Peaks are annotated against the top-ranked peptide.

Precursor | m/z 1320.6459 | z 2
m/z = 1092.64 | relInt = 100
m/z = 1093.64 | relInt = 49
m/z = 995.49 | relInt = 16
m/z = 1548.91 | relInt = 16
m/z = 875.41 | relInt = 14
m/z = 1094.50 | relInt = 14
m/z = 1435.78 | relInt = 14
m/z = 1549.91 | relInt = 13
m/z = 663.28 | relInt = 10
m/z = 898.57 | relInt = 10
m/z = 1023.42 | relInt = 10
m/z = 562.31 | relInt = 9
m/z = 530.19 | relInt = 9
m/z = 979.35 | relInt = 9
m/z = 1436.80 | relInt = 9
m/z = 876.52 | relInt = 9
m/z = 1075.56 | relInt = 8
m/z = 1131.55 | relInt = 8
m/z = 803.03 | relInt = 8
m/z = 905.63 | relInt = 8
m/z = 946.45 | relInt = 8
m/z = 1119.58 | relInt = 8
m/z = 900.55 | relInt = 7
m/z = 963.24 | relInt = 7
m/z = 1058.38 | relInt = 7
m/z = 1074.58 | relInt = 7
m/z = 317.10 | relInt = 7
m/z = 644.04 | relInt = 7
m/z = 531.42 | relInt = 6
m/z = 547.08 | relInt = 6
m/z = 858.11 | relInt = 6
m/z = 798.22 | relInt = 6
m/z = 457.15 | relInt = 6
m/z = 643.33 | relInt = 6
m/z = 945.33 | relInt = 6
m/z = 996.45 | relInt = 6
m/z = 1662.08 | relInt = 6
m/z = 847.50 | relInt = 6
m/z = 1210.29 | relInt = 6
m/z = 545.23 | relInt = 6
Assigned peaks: 1092.64 [y10 or b10], 995.49 [y9], 1548.91 [y14], 1435.78 [y13 or b13], 1549.91 [y14 isotope], 898.57 [y8], 530.19 [b5-NH3], 979.35 [b9], 1075.56 [b10-NH3 or y10-NH3], 317.10 [y3], 547.08 [b5], 643.33 [b6-H2O], 996.45 [y9 isotope], 1662.08 [y15]
Candidate sequences:
  TNSDENGNFIIDDIPPGFYTIVAK - 90%
Mods: none | Monoisotopic mass: 2639.2755 Da | Source protein: Carboxypeptidase regulatory-like domain-containing protein (Ccel_0637, B8I794) | Position in protein: 101-124 | Neutral mass: 2639.277 Da | Residues the ladder does not order: T1-E5, N6-F9, I11-P15, G17-I21, V22-K24

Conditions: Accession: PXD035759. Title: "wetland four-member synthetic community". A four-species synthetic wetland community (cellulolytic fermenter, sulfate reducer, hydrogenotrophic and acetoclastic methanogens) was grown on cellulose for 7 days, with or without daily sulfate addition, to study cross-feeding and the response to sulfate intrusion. Experimental condition: organism: Ruminiclostridium cellulolyticum + Desulfovibrio vulgaris + Methanospirillum hungatei + Methanosaeta concilii; strain: H10 + Hildenborough + JF-1 + GP6; material: cells (quad-culture cell pellet); medium: modified VM medium with 10 g/L cellulose. Cleavage enzyme: trypsin. Peptides were fragmented with HCD and the spectra were recorded on LTQ Orbitrap Elite. MS2 resolution: low (0.5 m/z tolerance).